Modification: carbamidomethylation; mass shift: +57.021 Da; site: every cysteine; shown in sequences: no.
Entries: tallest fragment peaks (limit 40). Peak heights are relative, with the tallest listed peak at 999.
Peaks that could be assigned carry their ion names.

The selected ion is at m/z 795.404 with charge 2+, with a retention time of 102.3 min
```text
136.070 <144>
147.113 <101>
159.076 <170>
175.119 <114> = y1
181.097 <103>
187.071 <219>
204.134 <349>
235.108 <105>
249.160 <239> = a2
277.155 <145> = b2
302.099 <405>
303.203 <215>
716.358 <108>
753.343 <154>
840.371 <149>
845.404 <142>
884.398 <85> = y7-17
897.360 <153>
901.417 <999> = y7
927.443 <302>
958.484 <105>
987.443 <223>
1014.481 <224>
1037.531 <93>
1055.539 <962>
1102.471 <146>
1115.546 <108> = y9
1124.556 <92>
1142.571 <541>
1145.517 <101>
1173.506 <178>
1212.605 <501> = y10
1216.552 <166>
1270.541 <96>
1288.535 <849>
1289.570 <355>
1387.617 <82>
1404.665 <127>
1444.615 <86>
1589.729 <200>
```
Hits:
#1 YLTPTIPFGFYDR (prob. 90%)
Modifications: none
Chemical formula: C78H108N16O20
Calculated mass: 1588.7926 Da
Matched intensity: 23%
From protein: Lipid-binding serum glycoprotein N-terminal domain-containing protein (g.33790, A0A1B6FGM3)
Residues: 82-94
Order taken from the database: Y1-L2, T5-I6, P7-D12

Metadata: Sample details: organism: Cuerna striata; material: spermatostyles (pooled from several males); extract: SDS-PAGE gel slice, in-gel tryptic digest; fraction: gel slice 4. The protease used was trypsin. Tandem mass spectra were obtained on Orbitrap Fusion Lumos.